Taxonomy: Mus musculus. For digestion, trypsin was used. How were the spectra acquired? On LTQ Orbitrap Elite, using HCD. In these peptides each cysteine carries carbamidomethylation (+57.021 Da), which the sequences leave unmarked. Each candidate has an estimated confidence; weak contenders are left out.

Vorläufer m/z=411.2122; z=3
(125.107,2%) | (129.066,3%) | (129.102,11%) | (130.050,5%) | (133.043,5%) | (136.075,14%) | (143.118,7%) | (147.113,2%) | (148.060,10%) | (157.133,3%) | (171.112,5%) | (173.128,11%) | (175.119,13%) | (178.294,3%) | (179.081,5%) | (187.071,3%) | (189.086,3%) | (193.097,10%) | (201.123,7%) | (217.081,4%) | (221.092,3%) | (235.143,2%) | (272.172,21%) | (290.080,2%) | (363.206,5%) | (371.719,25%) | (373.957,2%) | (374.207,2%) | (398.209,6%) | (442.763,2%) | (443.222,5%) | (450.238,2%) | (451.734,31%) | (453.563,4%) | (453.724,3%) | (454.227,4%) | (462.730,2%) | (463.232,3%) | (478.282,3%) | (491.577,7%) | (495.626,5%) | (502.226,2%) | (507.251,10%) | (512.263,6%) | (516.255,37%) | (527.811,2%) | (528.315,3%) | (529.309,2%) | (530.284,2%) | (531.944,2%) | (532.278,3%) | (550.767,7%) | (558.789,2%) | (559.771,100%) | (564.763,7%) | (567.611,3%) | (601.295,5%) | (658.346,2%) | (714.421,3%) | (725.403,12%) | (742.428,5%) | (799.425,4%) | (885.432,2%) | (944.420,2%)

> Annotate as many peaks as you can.
  559.771 y9++
  516.255 y8++
  451.734 y7++
  371.719 y6++
  175.119 y1+
  725.403 y6-NH3+
  173.128 a2+
  507.251 y8-H2O++
  550.767 y9-H2O++
  201.123 b2+
  443.222 y7-NH3++
  133.043 imm C(cam)
  742.428 y6+
  363.206 y6-NH3++
  217.081 internal-SE
  189.086 internal-SE-CO
  885.432 y7-NH3+
  290.080 internal-EC

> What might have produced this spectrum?
- LSECPSNLRR (99%)

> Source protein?
Glycosylphosphatidylinositol anchored molecule like 2 (Gml2, G5E8L7), residues 63 to 72.

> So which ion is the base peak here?
Identity of m/z 559.771: y9++ - the last 9 residues (SECPSNLRR), charge 2+.